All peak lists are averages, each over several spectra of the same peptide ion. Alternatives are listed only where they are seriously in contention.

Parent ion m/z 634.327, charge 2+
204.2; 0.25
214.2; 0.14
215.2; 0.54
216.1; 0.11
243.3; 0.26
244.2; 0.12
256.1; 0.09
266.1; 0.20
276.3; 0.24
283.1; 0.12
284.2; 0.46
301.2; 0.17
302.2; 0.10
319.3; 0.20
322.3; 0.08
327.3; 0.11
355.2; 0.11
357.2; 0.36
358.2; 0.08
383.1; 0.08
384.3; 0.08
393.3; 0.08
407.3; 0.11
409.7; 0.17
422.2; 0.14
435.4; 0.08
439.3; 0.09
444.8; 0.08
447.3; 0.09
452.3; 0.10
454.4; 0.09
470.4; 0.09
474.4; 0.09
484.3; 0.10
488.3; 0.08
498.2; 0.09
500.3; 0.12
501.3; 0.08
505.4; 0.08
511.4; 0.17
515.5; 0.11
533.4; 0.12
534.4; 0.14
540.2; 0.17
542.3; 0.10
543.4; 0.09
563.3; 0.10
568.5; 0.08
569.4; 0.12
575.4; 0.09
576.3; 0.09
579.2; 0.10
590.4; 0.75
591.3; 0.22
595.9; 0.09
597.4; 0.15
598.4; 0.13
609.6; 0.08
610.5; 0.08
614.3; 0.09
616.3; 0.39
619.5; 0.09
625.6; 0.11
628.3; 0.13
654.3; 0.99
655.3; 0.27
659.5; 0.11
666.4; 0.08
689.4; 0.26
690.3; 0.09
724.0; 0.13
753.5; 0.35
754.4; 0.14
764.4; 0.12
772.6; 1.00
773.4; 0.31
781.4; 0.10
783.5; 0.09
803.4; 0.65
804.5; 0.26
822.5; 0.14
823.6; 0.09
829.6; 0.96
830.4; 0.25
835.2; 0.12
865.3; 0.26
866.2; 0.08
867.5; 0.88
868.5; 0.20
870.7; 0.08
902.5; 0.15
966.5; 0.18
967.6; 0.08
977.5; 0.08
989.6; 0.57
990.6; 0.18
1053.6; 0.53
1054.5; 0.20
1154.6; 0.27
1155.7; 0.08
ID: ITSVNVGGM(ox)AFR - 0.99
Modified residues: oxidation on M9
Bond coverage: 10 of 11
Species: Escherichia coli
Explained peaks: b_2 (215.2), b_3-H2O (284.2), y_2 (322.3), y_3 (393.3), b_5 (515.5), y_4 (540.2), y_5 (597.4), b_6 (614.3), prec-H2O++ (625.6), y_6 (654.3), y_6 iso1 (655.3), y_7 (753.5), y_7 iso1 (754.4), y_8 (867.5), y_8 iso1 (868.5), y_9 (966.5), y_9 iso1 (967.6), y_10 (1053.6), y_10 iso1 (1054.5), y_11 (1154.6), y_11 iso1 (1155.7)

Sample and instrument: Taxon: Escherichia coli. Precursor fragmentation: HCD. Fragment masses are of low resolution, good to about 0.5 m/z.